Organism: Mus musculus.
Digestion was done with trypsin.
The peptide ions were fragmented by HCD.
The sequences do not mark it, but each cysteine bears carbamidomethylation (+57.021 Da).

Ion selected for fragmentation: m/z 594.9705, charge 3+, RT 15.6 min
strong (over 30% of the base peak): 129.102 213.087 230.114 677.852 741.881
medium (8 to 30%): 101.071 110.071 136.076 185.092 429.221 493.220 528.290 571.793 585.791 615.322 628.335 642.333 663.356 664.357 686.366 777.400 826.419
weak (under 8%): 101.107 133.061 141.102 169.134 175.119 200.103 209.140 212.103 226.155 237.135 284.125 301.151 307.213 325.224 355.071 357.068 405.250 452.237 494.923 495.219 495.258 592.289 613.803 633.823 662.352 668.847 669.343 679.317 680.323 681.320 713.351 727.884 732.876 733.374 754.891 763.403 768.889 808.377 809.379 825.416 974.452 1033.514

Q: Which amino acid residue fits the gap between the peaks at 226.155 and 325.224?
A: The residue matching the gap of 99.069 is valine (V), residue mass 99.068.

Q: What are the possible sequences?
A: KPVKDFASCHLAQAPN
ID confidence: almost certain
Not ruled out: none close

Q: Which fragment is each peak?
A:
ion	m/z
imm(Q)	101.07
a1+	101.11
imm(H)	110.07
y1+	133.06
int AQ	200.10
y2-H2O+	212.10
y2-NH3+	213.09
b2+	226.16
y2+	230.11
y3-NH3+	284.13
y3+	301.15
b3-H2O+	307.21
b3+	325.22
b10++	585.79
b11-NH3++	633.82
b11++	642.33
b12-H2O++	668.85
b12-NH3++	669.34
b12++	677.85
b13-H2O++	732.88
b13-H2O++ 13C	733.37
b13++	741.88
b14-NH3++	768.89
b14++	777.40
b9+	1033.51

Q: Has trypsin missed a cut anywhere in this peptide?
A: Yes, 1: after K4.